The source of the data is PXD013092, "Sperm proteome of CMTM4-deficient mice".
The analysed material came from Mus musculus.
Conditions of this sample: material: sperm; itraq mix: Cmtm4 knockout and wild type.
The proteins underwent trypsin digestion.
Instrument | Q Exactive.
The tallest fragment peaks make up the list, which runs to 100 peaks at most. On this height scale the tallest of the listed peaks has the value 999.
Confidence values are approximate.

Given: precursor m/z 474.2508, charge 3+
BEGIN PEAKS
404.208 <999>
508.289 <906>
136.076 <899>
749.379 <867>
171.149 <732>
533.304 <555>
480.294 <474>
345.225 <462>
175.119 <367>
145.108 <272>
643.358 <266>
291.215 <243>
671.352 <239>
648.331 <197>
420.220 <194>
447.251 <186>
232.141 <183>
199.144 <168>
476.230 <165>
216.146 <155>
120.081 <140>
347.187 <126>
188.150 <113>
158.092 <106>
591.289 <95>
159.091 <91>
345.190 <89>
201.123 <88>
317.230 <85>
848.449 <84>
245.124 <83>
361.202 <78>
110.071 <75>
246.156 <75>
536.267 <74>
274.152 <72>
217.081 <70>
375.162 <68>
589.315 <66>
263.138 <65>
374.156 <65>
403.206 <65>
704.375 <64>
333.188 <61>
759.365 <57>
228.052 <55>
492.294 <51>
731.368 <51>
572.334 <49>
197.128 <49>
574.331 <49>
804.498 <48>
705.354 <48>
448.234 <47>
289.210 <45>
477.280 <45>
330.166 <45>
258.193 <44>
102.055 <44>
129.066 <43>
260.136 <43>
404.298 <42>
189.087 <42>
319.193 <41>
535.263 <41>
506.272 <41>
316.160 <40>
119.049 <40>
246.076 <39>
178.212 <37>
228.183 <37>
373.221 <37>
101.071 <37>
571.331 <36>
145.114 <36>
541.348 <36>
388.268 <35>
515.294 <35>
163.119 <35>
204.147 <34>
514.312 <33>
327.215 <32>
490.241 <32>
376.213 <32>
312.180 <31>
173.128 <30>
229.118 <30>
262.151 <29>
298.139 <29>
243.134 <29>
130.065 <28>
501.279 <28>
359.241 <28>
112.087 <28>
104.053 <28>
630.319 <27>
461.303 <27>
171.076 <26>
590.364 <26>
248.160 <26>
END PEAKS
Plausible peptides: {"(itraq4)-EAMLQITEWR": "90%"}
Modifications: an iTRAQ 4-plex tag on the N-terminus; Chemical formula: C60[13C]3H101N16[15N]O18S; Monoisotopic mass: 1419.7302 Da; Error: +0.2 ppm; Explained intensity: 14%; Backbone bonds with an ion: 9 of 9; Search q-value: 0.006; Protein's organism: Mus musculus; Neutral mass: 1419.731 Da
Annotated peaks:
101.071 Imm-Q
102.055 Imm-E
104.053 Imm-M
112.087 Imm-R-17
145.108 tag ion
158.092 y1-17
159.091 Imm-W
175.119 y1
246.156 a1
274.152 b1
345.190 b2
361.202 y2
448.234 a3
476.230 b3
490.241 y3
589.315 b4
591.289 y4
704.375 y5